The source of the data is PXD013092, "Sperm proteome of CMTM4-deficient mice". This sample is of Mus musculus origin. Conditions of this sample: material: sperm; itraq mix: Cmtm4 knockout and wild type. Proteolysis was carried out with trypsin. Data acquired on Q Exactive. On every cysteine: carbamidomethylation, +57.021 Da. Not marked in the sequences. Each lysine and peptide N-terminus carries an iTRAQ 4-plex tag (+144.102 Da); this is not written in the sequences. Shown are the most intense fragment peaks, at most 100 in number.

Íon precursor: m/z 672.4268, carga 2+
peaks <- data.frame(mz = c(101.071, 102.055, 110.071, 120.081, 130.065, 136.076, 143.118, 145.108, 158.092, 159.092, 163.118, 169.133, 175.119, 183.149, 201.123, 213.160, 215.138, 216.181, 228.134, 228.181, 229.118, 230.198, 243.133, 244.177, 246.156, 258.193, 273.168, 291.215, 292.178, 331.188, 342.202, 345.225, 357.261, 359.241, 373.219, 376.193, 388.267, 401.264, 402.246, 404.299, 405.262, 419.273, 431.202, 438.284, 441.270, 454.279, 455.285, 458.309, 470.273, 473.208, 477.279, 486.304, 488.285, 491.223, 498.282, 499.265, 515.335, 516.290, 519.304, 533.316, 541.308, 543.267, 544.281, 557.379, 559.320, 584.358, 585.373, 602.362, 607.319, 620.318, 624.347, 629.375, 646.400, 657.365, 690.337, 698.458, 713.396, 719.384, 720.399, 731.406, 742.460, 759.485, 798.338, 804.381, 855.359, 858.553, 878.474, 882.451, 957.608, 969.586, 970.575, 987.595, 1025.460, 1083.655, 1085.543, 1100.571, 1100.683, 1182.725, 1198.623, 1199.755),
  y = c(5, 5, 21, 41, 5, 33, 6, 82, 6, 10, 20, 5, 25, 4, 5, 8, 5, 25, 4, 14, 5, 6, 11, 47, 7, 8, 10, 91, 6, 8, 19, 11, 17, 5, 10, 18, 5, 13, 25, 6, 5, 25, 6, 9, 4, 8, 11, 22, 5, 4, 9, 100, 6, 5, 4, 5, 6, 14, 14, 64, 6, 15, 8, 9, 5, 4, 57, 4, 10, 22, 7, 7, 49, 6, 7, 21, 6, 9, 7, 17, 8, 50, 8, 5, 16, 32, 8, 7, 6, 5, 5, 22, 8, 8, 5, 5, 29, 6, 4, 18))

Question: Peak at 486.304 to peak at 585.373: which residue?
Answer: Measured gap 99.069 versus residue mass 99.068: a match to valine (V).

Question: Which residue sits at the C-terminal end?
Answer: K, lysine.

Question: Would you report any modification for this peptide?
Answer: No reportable modification.

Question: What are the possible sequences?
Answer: VLEVLLNQK [confident, 99%]

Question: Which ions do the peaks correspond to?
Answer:
m/z 291.215: y(1)
m/z 419.273: y(2)
m/z 533.316: y(3)
m/z 646.400: y(4)
m/z 759.485: y(5)
m/z 858.553: y(6)
m/z 987.595: y(7)
m/z 1100.683: y(8)
m/z 244.177: b(1)
m/z 357.261: b(2)
m/z 486.304: b(3)
m/z 585.373: b(4)
m/z 698.458: b(5)
m/z 401.264: y(2)-H2O
m/z 402.246: y(2)-NH3
m/z 516.290: y(3)-NH3
m/z 629.375: y(4)-NH3
m/z 742.460: y(5)-NH3
m/z 969.586: y(7)-H2O
m/z 970.575: y(7)-NH3
m/z 1083.655: y(8)-NH3
m/z 216.181: a(1)
m/z 458.309: a(3)
m/z 557.379: a(4)
m/z 201.123: int EV-CO
m/z 213.160: int VL
m/z 215.138: int LE-CO
m/z 228.134: int LN
m/z 229.118: int EV
m/z 243.133: int LE
m/z 342.202: int LEV
m/z 455.285: int LEVL
m/z 101.071: Q immonium
m/z 102.055: E immonium
m/z 145.108: whole tag

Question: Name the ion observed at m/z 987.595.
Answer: Ion y(7) is the peak at m/z 987.595: the last 7 residues (EVLLNQK), charge 1+.

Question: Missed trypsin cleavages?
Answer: No missed cleavages.